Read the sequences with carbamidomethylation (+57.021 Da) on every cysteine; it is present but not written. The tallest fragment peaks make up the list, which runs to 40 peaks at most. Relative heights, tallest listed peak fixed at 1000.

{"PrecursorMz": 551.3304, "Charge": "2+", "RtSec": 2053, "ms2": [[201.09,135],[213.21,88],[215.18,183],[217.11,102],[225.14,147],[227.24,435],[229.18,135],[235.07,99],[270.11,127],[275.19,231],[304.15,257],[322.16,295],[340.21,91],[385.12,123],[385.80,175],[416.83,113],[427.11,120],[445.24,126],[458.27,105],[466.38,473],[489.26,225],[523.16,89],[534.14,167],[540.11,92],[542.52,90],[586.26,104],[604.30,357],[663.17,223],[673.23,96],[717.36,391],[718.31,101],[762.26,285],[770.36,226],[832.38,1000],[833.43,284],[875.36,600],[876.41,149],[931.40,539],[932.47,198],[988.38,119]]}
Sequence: GLVDIDTLKK (very strong, 99%)
Modified residues: none | Elemental formula: C49H88N12O16 | Calculated mass: 1100.6441 Da | Share of listed intensity explained: 49% | Backbone bonds with an ion: 6 of 9 | From protein: Uncharacterized protein YaaN (yaaN, P37535) | Species: Bacillus subtilis | Residues whose order the peaks leave open: G1-L2, T7-L8
Assignments: 270.11 b3, 275.19 y2, 385.12 b4, 416.83 y7 2+, 466.38 y8 2+, 489.26 y4, 542.52 precursor-H2O 2+, 586.26 y5-H2O, 604.30 y5, 717.36 y6, 718.31 y6 M+1, 832.38 y7, 833.43 y7 M+1, 931.40 y8, 932.47 y8 M+1

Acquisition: Sample: Bacillus subtilis subsp. subtilis NCIB 3610 = ATCC 6051 = DSM 10. The sample: strain: NCIB 3610; material: pellicle biofilm cells; time: 32 h. Enzyme: trypsin. Precursor fragmentation: HCD. Expect fragment mass errors of up to 0.5 m/z.